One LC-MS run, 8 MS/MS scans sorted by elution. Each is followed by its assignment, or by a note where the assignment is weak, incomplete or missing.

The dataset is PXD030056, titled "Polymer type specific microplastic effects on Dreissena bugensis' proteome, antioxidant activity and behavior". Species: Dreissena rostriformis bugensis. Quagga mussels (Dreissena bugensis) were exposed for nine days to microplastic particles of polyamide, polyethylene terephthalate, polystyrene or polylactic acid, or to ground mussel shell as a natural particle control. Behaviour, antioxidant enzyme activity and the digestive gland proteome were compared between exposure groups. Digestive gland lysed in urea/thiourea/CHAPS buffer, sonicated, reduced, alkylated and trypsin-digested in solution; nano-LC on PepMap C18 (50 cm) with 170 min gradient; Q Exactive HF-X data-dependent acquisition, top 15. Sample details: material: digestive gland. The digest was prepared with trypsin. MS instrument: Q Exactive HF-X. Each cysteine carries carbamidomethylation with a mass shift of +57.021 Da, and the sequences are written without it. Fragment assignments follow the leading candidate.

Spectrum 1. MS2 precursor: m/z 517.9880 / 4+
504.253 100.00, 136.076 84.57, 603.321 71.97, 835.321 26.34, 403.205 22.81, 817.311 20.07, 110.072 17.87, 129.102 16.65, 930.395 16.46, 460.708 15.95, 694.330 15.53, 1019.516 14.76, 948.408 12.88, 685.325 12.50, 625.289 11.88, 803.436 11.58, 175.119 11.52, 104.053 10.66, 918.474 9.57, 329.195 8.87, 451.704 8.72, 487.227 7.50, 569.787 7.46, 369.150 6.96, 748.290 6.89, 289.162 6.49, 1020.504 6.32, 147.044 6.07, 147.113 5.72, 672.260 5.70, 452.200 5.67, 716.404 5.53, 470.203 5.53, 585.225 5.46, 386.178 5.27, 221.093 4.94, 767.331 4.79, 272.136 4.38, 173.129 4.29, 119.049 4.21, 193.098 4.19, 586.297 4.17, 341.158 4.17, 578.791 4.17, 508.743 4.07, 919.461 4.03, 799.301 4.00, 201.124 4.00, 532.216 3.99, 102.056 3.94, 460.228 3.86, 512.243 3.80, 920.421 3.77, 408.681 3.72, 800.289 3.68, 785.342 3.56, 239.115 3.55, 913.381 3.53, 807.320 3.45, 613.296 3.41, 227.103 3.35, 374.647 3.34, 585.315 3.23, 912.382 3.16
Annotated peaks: no assignments
Match: none found

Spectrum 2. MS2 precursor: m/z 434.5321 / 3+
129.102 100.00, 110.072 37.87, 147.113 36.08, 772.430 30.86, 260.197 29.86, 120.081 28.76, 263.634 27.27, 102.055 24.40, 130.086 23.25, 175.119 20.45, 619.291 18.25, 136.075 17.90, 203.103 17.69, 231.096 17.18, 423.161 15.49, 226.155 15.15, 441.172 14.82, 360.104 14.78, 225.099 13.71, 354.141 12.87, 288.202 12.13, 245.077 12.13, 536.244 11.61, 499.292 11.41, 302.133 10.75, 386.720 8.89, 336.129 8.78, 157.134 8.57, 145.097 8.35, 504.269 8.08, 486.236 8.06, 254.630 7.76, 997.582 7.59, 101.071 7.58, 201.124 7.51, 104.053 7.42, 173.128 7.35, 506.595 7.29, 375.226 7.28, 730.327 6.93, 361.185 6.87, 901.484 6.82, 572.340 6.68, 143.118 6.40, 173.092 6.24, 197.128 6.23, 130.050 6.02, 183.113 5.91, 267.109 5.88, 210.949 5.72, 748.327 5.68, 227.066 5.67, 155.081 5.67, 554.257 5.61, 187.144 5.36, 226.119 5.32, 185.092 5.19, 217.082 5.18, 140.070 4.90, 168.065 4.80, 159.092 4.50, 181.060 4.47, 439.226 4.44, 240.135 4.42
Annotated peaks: no assignments
Match: unknown

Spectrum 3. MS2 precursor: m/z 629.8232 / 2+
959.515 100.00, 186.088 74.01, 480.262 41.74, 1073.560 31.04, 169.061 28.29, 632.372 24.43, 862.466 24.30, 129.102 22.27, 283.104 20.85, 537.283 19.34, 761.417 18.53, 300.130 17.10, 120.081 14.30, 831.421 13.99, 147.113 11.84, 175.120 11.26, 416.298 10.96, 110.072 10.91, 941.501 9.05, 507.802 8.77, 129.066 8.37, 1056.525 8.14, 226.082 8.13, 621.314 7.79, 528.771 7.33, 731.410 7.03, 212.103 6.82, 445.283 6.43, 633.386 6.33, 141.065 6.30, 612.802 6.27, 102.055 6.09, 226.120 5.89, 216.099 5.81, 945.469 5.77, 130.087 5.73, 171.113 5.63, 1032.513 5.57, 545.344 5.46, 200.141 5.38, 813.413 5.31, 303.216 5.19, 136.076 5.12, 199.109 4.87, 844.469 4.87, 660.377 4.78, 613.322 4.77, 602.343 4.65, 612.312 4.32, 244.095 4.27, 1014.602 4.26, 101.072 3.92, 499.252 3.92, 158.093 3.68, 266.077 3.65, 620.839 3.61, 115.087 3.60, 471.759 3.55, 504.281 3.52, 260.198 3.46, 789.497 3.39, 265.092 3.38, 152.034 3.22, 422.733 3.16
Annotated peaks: y8 = 959.515, b2 = 186.088, y8++ = 480.262, y9 = 1073.560, b2-NH3 = 169.061, y5 = 632.372, y7 = 862.466, y1-H2O = 129.102, b3-NH3 = 283.104, y9++ = 537.283, y6 = 761.417, b3 = 300.130, y1 = 147.113, y3 = 416.298, y8-H2O = 941.501, y9-NH3 = 1056.525, p-NH3++ = 621.314, y9-NH3++ = 528.771, int. NP = 212.103, immonium E = 102.055, y1-NH3 = 130.087, int. PT-CO = 171.113, y4 = 545.344, y2 = 303.216, int. PT = 199.109, immonium Q = 101.072, a2 = 158.093, y7-H2O++ = 422.733
Match: GQNPTESEIRK
Confidence: very high, 99%
Next best: none found

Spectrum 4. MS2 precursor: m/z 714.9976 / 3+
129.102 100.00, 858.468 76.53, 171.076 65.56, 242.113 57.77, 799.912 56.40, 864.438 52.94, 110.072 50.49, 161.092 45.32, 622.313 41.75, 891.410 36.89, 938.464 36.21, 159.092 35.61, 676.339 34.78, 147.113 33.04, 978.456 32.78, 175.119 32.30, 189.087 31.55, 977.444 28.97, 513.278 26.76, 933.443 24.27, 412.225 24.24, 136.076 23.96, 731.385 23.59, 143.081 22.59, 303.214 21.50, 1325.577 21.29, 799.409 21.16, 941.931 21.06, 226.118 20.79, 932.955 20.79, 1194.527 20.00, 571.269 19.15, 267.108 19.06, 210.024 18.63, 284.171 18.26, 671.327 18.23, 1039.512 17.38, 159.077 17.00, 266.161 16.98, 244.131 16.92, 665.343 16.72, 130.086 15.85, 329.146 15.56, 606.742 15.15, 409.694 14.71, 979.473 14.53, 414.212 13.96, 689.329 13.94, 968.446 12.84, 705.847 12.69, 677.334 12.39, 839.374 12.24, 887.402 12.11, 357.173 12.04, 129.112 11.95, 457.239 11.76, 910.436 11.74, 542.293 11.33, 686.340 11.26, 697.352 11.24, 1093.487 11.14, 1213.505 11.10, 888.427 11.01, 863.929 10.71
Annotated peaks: y1-H2O = 129.102, b2-H2O = 171.076, b3-H2O = 242.113, immonium H = 110.072, a2 = 161.092, y17++ = 891.410, y6 = 676.339, y1 = 147.113, b2 = 189.087, y19++ = 977.444, y5 = 513.278, y4 = 412.225, immonium Y = 136.076, y12 = 1325.577, y18++ = 941.931, y2 = 284.171, y2-H2O = 266.161, y1-NH3 = 130.086, int. GGVD = 329.146, y19-H2O++ = 968.446
Match: TSATGGVDKM(ox)TDASQYTGAHK selected as M+1
Confidence: high, 90%
Next best: none found

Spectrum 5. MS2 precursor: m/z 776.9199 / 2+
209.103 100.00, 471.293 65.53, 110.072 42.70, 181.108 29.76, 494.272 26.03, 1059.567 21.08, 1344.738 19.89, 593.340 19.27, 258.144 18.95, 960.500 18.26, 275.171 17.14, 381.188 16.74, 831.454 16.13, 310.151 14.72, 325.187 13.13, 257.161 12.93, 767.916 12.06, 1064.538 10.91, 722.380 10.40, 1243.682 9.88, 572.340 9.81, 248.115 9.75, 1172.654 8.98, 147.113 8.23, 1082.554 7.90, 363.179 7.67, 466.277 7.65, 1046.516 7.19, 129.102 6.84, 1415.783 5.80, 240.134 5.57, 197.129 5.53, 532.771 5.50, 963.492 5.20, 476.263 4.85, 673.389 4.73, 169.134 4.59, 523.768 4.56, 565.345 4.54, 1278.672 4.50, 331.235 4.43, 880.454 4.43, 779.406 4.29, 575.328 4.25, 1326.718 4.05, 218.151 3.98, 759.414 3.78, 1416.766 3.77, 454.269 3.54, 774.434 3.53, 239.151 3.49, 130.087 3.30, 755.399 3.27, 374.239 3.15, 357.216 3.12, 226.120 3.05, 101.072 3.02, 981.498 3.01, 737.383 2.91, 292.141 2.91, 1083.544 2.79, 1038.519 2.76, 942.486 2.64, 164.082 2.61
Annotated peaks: no assignments
Match: not identified

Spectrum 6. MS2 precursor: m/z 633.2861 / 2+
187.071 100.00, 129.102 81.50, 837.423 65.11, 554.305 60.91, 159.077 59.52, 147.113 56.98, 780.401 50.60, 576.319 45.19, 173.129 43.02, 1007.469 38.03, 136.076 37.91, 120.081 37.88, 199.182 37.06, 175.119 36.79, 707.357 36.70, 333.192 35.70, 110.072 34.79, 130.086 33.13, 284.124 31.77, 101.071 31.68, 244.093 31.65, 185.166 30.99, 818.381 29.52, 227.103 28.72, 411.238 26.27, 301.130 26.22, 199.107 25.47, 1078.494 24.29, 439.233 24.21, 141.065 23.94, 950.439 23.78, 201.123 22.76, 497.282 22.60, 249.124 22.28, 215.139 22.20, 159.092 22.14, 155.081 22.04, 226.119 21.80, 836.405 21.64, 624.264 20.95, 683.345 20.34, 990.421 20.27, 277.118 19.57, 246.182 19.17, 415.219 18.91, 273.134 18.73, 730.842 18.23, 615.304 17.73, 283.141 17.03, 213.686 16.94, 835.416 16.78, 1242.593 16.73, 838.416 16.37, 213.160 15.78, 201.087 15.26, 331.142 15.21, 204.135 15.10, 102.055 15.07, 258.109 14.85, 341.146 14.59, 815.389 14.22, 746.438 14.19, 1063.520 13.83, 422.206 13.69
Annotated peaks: b2 = 187.071, y1-H2O = 129.102, a2 = 159.077, y1 = 147.113, y5 = 576.319, y9 = 1007.469, y6 = 707.357, y1-NH3 = 130.086, immonium Q = 101.071, int. AGD = 244.093, y7-NH3 = 818.381, y10 = 1078.494, y8 = 950.439, y2 = 246.182, y7 = 835.416, int. GCL = 331.142, immonium E = 102.055, b3 = 258.109
Match: GEAGDQMGCLVK selected as M+1
Confidence: very high, 99%
Next best: none found

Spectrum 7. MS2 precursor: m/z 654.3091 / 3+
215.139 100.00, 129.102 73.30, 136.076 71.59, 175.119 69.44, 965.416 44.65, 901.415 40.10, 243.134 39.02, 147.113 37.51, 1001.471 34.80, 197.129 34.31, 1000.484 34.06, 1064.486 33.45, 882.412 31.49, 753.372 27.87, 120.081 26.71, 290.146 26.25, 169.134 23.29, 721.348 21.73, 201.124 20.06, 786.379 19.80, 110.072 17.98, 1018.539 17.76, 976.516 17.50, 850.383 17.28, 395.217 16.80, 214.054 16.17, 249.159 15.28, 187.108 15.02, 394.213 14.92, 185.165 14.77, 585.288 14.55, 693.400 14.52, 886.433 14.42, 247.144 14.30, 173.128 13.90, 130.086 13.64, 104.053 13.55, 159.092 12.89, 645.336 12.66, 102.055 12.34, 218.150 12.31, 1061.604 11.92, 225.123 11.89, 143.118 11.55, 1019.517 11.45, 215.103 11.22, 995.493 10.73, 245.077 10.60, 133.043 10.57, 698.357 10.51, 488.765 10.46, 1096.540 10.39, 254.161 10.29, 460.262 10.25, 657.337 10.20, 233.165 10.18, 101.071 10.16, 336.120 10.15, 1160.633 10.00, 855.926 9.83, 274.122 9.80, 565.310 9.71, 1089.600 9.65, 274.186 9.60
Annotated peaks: y1 = 175.119, y7 = 882.412, y6 = 753.372, immonium F = 120.081, y2 = 290.146, immonium M = 104.053, immonium E = 102.055, y8 = 995.493, y9 = 1096.540, y14++ = 855.926, y4 = 565.310
Match: TM(ox)KDELETIEGMKFDR selected as M+2
Confidence: very high, 99%
Next best: none found

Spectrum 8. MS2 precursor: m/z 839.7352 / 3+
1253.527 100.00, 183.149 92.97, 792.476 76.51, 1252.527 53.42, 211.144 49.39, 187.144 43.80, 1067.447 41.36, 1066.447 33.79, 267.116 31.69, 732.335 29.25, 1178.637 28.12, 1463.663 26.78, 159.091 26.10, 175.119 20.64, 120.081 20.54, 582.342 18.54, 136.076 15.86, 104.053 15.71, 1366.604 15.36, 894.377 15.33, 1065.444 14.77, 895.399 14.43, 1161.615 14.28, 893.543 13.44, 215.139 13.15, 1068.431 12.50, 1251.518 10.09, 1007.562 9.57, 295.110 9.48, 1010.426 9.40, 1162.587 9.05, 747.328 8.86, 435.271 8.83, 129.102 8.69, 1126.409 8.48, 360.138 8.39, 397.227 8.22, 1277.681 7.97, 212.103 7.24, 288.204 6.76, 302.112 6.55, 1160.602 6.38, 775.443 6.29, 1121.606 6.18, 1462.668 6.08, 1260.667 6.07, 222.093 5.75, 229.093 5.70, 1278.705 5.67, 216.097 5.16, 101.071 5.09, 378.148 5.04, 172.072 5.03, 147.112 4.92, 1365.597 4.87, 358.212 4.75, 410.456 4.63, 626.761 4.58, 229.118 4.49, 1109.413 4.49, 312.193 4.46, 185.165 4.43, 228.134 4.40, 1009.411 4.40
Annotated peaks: y6 = 792.476, a2 = 267.116, y10 = 1178.637, immonium W = 159.091, y1 = 175.119, immonium F = 120.081, y4 = 582.342, immonium Y = 136.076, immonium M = 104.053, y10-NH3 = 1161.615, y8 = 1007.562, b2 = 295.110, y3 = 435.271, b9 = 1126.409, int. TEE = 360.138, y11 = 1277.681, y2 = 288.204, y10-H2O = 1160.602, y6-NH3 = 775.443, y9 = 1121.606, y11-NH3 = 1260.667, b3-H2O = 378.148, int. PIF = 358.212, int. TPI = 312.193
Match: MYTEEGNWDIVGNNTPIFFIR selected as M+1
Confidence: very high, 99%
Next best: none found